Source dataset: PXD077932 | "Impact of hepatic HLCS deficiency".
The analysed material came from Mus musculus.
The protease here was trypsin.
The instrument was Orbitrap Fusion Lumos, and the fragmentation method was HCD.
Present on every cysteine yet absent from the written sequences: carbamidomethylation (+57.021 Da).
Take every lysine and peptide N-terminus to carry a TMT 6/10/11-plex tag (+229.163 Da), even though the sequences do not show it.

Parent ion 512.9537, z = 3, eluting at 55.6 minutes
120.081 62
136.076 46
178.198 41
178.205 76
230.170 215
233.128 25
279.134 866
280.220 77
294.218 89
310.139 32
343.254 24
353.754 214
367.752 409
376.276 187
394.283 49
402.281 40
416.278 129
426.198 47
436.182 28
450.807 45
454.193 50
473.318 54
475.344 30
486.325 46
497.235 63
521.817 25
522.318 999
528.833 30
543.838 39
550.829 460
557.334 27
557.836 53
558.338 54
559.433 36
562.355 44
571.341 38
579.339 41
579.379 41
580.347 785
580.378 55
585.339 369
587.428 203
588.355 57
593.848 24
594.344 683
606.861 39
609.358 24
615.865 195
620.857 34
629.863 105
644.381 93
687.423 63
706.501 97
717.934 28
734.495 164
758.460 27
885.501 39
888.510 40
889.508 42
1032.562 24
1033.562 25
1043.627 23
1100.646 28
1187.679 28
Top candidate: KFPPDGSAPY (99%)
Mods: only the fixed ones | Intensity explained: 63% | Cleavages seen: 7 of 9 | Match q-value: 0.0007 | Observed mass: 1535.839 Da | Termini: one end was not made by the enzyme | Order taken from the database: P4-D5, P9-Y10
Fragment assignments: b5(2+) = 522.318, y2 = 279.134, b7(2+) = 594.344, b6(2+) = 550.829, b2(2+) = 367.752, b7-H2O(2+) = 585.339, tag ion = 230.170, b1 = 587.428, b2 = 734.495, b3(2+) = 416.278, b8(2+) = 629.863, a2 = 706.501, b1(2+) = 294.218, immonium F = 120.081, internal PPDGS = 454.193, immonium Y = 136.076, a1 = 559.433, b8-H2O(2+) = 620.857, internal PPD = 310.139, b7 = 1187.679, b6 = 1100.646, b5 = 1043.627